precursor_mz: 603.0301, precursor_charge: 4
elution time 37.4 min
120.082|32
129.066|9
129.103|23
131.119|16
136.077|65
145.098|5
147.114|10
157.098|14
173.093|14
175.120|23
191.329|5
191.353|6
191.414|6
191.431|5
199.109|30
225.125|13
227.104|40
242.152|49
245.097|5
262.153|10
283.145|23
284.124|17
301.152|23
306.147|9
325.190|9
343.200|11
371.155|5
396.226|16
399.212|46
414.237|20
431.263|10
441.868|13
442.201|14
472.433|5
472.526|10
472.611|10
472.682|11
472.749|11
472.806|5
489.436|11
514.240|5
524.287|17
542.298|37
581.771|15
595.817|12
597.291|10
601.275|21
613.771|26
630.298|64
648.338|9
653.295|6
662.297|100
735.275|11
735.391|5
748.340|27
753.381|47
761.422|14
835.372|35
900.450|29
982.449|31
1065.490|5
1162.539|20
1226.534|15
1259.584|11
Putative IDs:
  LQTAQPEGSSSPPM[Oxidation]FSFSDHSR: 0.99
Chemical formula: C102H153N29O37S | Calculated mass: 2408.0703 Da | Precursor error: +8.7 ppm | Bonds covered: 14 of 21 | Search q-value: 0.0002 | Protein match: Structure-specific endonuclease subunit SLX4 (SLX4, Q8IY92) | Position in protein: 373-394 | Precursor neutral mass: 2408.091 Da | Stretches of unproven order: L1-Q2, P6-S11, P13-M14
Annotated peaks: 662.297 y11^2, 630.298 y11-CH4SO^2, 242.152 b2, 399.212 y3, 227.104 PE internal, 542.298 b5, 835.372 y7, 120.082 Imm-F, 982.449 y8, 199.109 PE-CO internal, 748.340 y6, 613.771 y10^2, 175.120 y1, 301.152 QTA internal, 601.275 y5, 1162.539 y10-CH4SO, 414.237 b4, 284.124 PEG internal, 524.287 b5-H2O, 396.226 b4-H2O, 1226.534 y10, 581.771 y10-CH4SO^2, 173.093 TA internal, 442.201 y11^3 isotope, 225.125 b2-NH3, 441.868 y11^3, 343.200 b3, 1259.584 y11-CH4SO, 262.153 y2, 325.190 b3-H2O, 653.295 y11-H2O^2, 145.098 TA-CO internal, 514.240 y4, 245.097 PM[Oxidation] internal

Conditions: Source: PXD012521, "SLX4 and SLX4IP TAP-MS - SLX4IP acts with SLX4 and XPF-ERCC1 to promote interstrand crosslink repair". Derived from Homo sapiens. Conditions of this sample: strain: HEK293T; material: cells; treatment: untreated; extract: tandem affinity purification (streptavidin and S-protein beads). The peptides result from digestion with trypsin. Mass spectrometer: Q Exactive. Fragmentation method: HCD.